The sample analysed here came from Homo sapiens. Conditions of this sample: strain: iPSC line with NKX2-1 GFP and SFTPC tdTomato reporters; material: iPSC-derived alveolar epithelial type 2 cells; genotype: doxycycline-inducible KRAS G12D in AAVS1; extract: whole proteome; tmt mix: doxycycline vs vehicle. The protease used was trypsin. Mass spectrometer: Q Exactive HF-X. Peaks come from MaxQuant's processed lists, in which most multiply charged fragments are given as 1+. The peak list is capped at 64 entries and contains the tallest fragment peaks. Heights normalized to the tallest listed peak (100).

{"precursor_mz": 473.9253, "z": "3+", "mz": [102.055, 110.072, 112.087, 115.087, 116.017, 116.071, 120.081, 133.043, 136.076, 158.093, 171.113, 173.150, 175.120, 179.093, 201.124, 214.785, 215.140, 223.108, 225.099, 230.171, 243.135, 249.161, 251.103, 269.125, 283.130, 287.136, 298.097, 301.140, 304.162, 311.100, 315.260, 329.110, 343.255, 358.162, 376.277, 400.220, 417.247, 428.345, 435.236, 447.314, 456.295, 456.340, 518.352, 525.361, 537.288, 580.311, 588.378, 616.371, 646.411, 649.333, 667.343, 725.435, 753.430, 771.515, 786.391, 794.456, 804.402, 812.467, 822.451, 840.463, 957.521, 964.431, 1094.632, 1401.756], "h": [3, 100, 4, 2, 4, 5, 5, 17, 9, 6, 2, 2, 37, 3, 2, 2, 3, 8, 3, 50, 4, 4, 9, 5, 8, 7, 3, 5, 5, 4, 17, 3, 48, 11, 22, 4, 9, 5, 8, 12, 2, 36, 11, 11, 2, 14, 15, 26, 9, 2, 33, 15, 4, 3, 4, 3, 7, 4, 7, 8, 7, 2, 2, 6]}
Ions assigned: y1 175.12, y2 304.16, y3 417.25, y4 580.31, y5 667.34, y6 804.40, y7 964.43, b1 343.26, b2 456.34, b3 616.37, b4 753.43, b5 840.46, y1-NH3 158.09, y2-NH3 287.14, y3-NH3 400.22, y5-H2O 649.33, y6-H2O 786.39, b5-H2O 822.45, a1 315.26, a2 428.35, a3 588.38, a4 725.44, a5 812.47, LE-CO internal 215.14, SY-CO internal 223.11, HS internal 225.10, LE internal 243.14, SY internal 251.10, C[Carbamidomethyl]H internal 298.10, imm. E 102.06, imm. H 110.07, imm. R-NH3 112.09, imm. C(cam) 133.04, imm. Y 136.08, whole tag 230.17
Top hit: [TMT6plex]-IIC[Carbamidomethyl]HSYLER
How sure: almost certain, 99%
Mods: a TMT 6/10/11-plex tag on the N-terminus and carbamidomethylation on C3 | Calculated monoisotopic mass: 1418.7543 Da | Intensity explained: 76% | Bond coverage: 8 of 8 | Species: Homo sapiens | Precursor neutral mass: 1418.754 Da | Residues the ladder does not order: none